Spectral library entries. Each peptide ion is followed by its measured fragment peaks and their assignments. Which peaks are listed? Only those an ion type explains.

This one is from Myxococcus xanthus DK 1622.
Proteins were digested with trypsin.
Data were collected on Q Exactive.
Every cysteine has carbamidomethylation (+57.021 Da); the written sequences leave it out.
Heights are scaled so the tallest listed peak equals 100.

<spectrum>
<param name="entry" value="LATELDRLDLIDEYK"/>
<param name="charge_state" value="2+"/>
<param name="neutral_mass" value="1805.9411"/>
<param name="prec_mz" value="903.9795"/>
<ions>
  <Peak mz="129.1025" I="50" ion="y(1)-H2O"/>
  <Peak mz="130.0864" I="36" ion="y(1)-NH3"/>
  <Peak mz="136.0758" I="70" ion="immonium Y"/>
  <Peak mz="147.1129" I="66" ion="y(1)"/>
  <Peak mz="157.1336" I="16" ion="a(2)"/>
  <Peak mz="185.1285" I="21" ion="b(2)"/>
  <Peak mz="201.1239" I="6" ion="LD-CO internal"/>
  <Peak mz="213.0868" I="5" ion="TE-H2O internal"/>
  <Peak mz="229.1180" I="8" ion="LD internal"/>
  <Peak mz="231.0967" I="7" ion="TE internal"/>
  <Peak mz="245.0775" I="14" ion="DE internal"/>
  <Peak mz="268.1647" I="5" ion="b(3)-H2O"/>
  <Peak mz="286.1761" I="5" ion="b(3)"/>
  <Peak mz="292.1639" I="14" ion="y(2)-H2O"/>
  <Peak mz="310.1762" I="100" ion="y(2)"/>
  <Peak mz="358.1626" I="5" ion="ELD internal"/>
  <Peak mz="397.2088" I="6" ion="b(4)-H2O"/>
  <Peak mz="415.2189" I="8" ion="b(4)"/>
  <Peak mz="421.2086" I="27" ion="y(3)-H2O"/>
  <Peak mz="439.2181" I="26" ion="y(3)"/>
  <Peak mz="514.2759" I="6" ion="b(9)++"/>
  <Peak mz="554.2457" I="40" ion="y(4)"/>
  <Peak mz="570.8149" I="7" ion="b(10)++"/>
  <Peak mz="582.8189" I="5" ion="y(9)++"/>
  <Peak mz="667.3292" I="10" ion="y(5)"/>
  <Peak mz="675.8661" I="5" ion="b(12)-H2O++"/>
  <Peak mz="684.8710" I="6" ion="b(12)++"/>
  <Peak mz="780.4148" I="20" ion="y(6)"/>
  <Peak mz="799.4290" I="7" ion="b(7)"/>
  <Peak mz="811.9176" I="11" ion="y(13)++"/>
  <Peak mz="822.4194" I="9" ion="b(14)-NH3++"/>
  <Peak mz="894.9734" I="10" ion="precursor-H2O++"/>
  <Peak mz="895.4640" I="16" ion="precursor-NH3++"/>
  <Peak mz="912.5165" I="6" ion="b(8)"/>
  <Peak mz="1008.5179" I="6" ion="y(8)"/>
  <Peak mz="1027.5428" I="57" ion="b(9)"/>
  <Peak mz="1140.6267" I="36" ion="b(10)"/>
  <Peak mz="1164.6235" I="10" ion="y(9)"/>
  <Peak mz="1253.7081" I="30" ion="b(11)"/>
  <Peak mz="1368.7378" I="62" ion="b(12)"/>
  <Peak mz="1469.7771" I="10" ion="a(13)"/>
  <Peak mz="1497.7795" I="66" ion="b(13)"/>
  <Peak mz="1622.8317" I="5" ion="y(13)"/>
  <Peak mz="1660.8518" I="18" ion="b(14)"/>
</ions>
</spectrum>
Confidence: near certain

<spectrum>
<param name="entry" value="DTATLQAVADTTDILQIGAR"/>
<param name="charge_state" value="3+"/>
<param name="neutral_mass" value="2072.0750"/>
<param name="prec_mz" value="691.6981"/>
<ions>
  <Peak mz="143.1184" I="15" ion="AV-CO internal"/>
  <Peak mz="155.0814" I="8" ion="TA-H2O internal"/>
  <Peak mz="158.0931" I="7" ion="y(1)-NH3"/>
  <Peak mz="171.1127" I="21" ion="AV internal"/>
  <Peak mz="173.0926" I="7" ion="TA internal"/>
  <Peak mz="175.1195" I="53" ion="y(1)"/>
  <Peak mz="187.1438" I="13" ion="TL-CO internal"/>
  <Peak mz="189.0878" I="30" ion="a(2)"/>
  <Peak mz="197.1286" I="15" ion="TL-H2O internal"/>
  <Peak mz="199.0716" I="29" ion="b(2)-H2O"/>
  <Peak mz="200.1038" I="14" ion="QA internal"/>
  <Peak mz="201.1234" I="23" ion="DI-CO internal"/>
  <Peak mz="215.1388" I="16" ion="TL internal"/>
  <Peak mz="217.0818" I="38" ion="b(2)"/>
  <Peak mz="229.1182" I="14" ion="DI internal"/>
  <Peak mz="242.1504" I="35" ion="LQ internal"/>
  <Peak mz="246.1564" I="18" ion="y(2)"/>
  <Peak mz="270.1080" I="33" ion="b(3)-H2O"/>
  <Peak mz="288.1188" I="13" ion="b(3)"/>
  <Peak mz="299.1724" I="16" ion="QAV internal"/>
  <Peak mz="303.1779" I="51" ion="y(3)"/>
  <Peak mz="313.1870" I="8" ion="LQA internal"/>
  <Peak mz="371.1559" I="29" ion="b(4)-H2O"/>
  <Peak mz="389.1667" I="21" ion="b(4)"/>
  <Peak mz="416.2627" I="53" ion="y(4)"/>
  <Peak mz="484.2396" I="21" ion="b(5)-H2O"/>
  <Peak mz="527.2968" I="13" ion="y(5)-NH3"/>
  <Peak mz="544.3232" I="82" ion="y(5)"/>
  <Peak mz="657.4055" I="100" ion="y(6)"/>
  <Peak mz="683.3408" I="21" ion="b(7)-H2O"/>
  <Peak mz="701.3481" I="24" ion="b(7)"/>
  <Peak mz="770.4878" I="34" ion="y(7)"/>
  <Peak mz="782.4117" I="7" ion="b(8)-H2O"/>
  <Peak mz="800.4103" I="19" ion="b(8)"/>
  <Peak mz="885.5194" I="48" ion="y(8)"/>
  <Peak mz="986.5699" I="24" ion="y(9)"/>
  <Peak mz="1202.6443" I="16" ion="y(11)"/>
  <Peak mz="1273.6786" I="18" ion="y(12)"/>
</ions>
</spectrum>
Confidence: near certain

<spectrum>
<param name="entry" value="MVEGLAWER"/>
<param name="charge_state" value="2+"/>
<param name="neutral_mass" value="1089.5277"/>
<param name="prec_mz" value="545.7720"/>
<ions>
  <Peak mz="84.0451" I="4" ion="immonium E-H2O"/>
  <Peak mz="86.0972" I="33" ion="immonium L/I"/>
  <Peak mz="102.0555" I="4" ion="immonium E"/>
  <Peak mz="104.0534" I="39" ion="immonium M"/>
  <Peak mz="143.1180" I="21" ion="GL-CO internal"/>
  <Peak mz="157.1338" I="2" ion="LA-CO internal"/>
  <Peak mz="159.0763" I="5" ion="EG-CO internal"/>
  <Peak mz="159.0916" I="4" ion="immonium W"/>
  <Peak mz="171.1129" I="12" ion="GL internal"/>
  <Peak mz="175.1191" I="16" ion="y(1)"/>
  <Peak mz="185.1287" I="2" ion="LA internal"/>
  <Peak mz="187.0714" I="5" ion="EG internal"/>
  <Peak mz="201.1234" I="7" ion="VE-CO internal"/>
  <Peak mz="203.1214" I="100" ion="a(2)"/>
  <Peak mz="229.1181" I="5" ion="VE internal"/>
  <Peak mz="231.1163" I="22" ion="b(2)"/>
  <Peak mz="286.1405" I="3" ion="VEG internal"/>
  <Peak mz="287.1357" I="2" ion="y(2)-NH3"/>
  <Peak mz="300.1570" I="3" ion="EGL internal"/>
  <Peak mz="304.1611" I="5" ion="y(2)"/>
  <Peak mz="473.2130" I="3" ion="y(3)-NH3"/>
  <Peak mz="490.2394" I="7" ion="y(3)"/>
  <Peak mz="561.2770" I="13" ion="y(4)"/>
  <Peak mz="674.3573" I="4" ion="y(5)"/>
  <Peak mz="731.3840" I="25" ion="y(6)"/>
  <Peak mz="842.4136" I="5" ion="y(7)-H2O"/>
  <Peak mz="860.4266" I="50" ion="y(7)"/>
  <Peak mz="959.4965" I="9" ion="y(8)"/>
</ions>
</spectrum>
Confidence: near certain

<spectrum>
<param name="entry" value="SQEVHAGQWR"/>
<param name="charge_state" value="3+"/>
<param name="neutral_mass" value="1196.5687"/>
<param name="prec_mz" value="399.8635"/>
<ions>
  <Peak mz="84.0451" I="18" ion="immonium E-H2O"/>
  <Peak mz="101.0715" I="13" ion="immonium Q"/>
  <Peak mz="110.0718" I="100" ion="immonium H"/>
  <Peak mz="175.1192" I="29" ion="y(1)"/>
  <Peak mz="216.0980" I="16" ion="b(2)"/>
  <Peak mz="361.1977" I="11" ion="y(2)"/>
  <Peak mz="377.6910" I="79" ion="y(6)++"/>
  <Peak mz="427.2271" I="10" ion="y(7)++"/>
  <Peak mz="482.7409" I="13" ion="y(8)-H2O++"/>
  <Peak mz="546.2786" I="57" ion="y(4)"/>
  <Peak mz="547.2668" I="29" ion="y(9)-NH3++"/>
  <Peak mz="617.3160" I="83" ion="y(5)"/>
  <Peak mz="754.3764" I="23" ion="y(6)"/>
</ions>
</spectrum>
Confidence: near certain